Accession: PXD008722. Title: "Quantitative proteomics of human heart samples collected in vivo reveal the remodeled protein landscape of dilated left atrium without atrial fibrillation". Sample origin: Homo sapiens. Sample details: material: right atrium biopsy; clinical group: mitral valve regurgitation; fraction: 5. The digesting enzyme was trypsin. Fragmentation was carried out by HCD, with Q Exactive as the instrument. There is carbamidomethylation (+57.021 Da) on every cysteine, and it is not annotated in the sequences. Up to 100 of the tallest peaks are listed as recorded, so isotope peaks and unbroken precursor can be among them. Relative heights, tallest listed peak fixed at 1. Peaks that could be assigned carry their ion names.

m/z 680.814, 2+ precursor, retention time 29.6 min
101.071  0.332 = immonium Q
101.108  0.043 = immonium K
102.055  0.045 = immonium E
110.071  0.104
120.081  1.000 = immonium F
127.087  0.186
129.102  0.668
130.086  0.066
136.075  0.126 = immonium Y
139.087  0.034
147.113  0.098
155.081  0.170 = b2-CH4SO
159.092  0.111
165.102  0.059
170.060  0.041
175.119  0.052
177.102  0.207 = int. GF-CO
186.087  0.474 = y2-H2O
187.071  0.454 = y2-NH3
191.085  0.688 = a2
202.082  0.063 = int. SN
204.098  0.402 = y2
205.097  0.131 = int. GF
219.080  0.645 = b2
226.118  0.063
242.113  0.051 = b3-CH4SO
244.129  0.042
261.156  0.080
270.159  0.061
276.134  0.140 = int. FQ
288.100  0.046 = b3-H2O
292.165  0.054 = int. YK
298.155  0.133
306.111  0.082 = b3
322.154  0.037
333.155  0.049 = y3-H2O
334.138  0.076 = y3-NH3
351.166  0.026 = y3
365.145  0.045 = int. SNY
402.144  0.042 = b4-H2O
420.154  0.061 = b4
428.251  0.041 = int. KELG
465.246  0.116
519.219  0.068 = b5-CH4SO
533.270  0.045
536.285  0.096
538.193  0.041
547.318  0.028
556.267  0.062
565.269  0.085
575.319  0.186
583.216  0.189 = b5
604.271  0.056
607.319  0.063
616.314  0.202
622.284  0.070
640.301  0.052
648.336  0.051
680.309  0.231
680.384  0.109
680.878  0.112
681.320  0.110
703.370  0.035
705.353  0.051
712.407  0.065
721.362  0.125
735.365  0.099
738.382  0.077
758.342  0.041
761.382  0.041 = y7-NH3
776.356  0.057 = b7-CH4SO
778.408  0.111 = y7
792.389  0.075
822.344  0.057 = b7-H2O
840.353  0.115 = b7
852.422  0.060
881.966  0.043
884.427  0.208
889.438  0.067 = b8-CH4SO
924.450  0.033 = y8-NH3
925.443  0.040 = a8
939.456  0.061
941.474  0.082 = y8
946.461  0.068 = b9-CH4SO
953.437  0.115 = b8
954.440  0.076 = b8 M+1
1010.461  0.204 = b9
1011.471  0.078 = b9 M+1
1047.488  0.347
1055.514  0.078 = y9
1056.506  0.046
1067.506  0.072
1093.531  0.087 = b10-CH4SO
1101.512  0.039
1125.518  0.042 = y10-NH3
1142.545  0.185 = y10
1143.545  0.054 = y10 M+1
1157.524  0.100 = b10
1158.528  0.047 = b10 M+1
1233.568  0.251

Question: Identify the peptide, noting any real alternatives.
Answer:
* M[+15.9949]ASNYKELGFQG (confident)